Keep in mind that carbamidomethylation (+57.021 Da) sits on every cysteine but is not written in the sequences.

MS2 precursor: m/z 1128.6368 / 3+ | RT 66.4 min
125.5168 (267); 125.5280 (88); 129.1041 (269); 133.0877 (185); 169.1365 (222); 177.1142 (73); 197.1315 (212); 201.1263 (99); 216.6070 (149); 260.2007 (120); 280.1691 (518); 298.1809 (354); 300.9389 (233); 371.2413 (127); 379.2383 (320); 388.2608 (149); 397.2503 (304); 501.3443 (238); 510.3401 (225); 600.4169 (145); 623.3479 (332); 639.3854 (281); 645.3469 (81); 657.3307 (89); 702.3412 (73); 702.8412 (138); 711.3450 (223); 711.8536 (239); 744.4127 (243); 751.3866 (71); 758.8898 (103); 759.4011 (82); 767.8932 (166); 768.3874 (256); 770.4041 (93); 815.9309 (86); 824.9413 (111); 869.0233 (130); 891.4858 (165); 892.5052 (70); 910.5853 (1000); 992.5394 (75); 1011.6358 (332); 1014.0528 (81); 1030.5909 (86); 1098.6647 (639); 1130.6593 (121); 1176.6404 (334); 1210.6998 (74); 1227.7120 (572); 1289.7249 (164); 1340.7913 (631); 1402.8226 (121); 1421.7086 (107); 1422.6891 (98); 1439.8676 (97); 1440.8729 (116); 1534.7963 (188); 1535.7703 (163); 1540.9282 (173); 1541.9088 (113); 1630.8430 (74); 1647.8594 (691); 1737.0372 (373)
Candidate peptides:
* KVGMTQVFTENGELIPVTVIESTPNVVLQLK	secure
Modified residues: none; Molecular formula: C152H255N37O47S; Monoisotopic mass: 3382.8422 Da; Error: +13.7 ppm; Share of listed intensity explained: 64%; Backbone bonds with an ion: 18 of 30; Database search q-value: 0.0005; Protein: Large ribosomal subunit protein uL3 (rplC, A0A2R7ZTX4); Residues: 9-39; Species: Carnobacterium divergens; Neutral mass: 3382.889 Da; Order not shown by the fragments: K1-Q6, E10-E13, P16-V17, P24-V26, L30-K31
Peaks accounted for: 129.1041 [y1-18]; 169.1365 [internal-PV-28]; 197.1315 [internal-PV]; 201.1263 [internal-VT]; 260.2007 [y2]; 280.1691 [internal-PVT-18]; 298.1809 [internal-PVT]; 388.2608 [y3]; 397.2503 [internal-PVTV]; 501.3443 [y4]; 600.4169 [y5]; 645.3469 [b6]; 702.3412 [b13-18(2+)]; 702.8412 [b13-17(2+)]; 711.3450 [b13(2+)]; 744.4127 [b7]; 758.8898 [b14-18(2+)]; 767.8932 [b14(2+)]; 869.0233 [y16(2+)]; 891.4858 [b8]; 910.5853 [y8]; 992.5394 [b9]; 1011.6358 [y9]; 1014.0528 [b19-17(2+)]; 1098.6647 [y10]; 1227.7120 [y11]; 1340.7913 [y12]; 1439.8676 [y13]; 1440.8729 [y13+i]; 1540.9282 [y14]; 1630.8430 [b15-17]; 1647.8594 [b15]; 1737.0372 [y16]

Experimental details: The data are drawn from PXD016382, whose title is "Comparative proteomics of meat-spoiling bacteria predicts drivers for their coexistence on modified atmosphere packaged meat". Sample conditions: material: bacterial cells; medium: meat simulation medium; time: exponential growth phase. The protease used was trypsin. Which instrument and fragmentation? Q Exactive HF-X and HCD.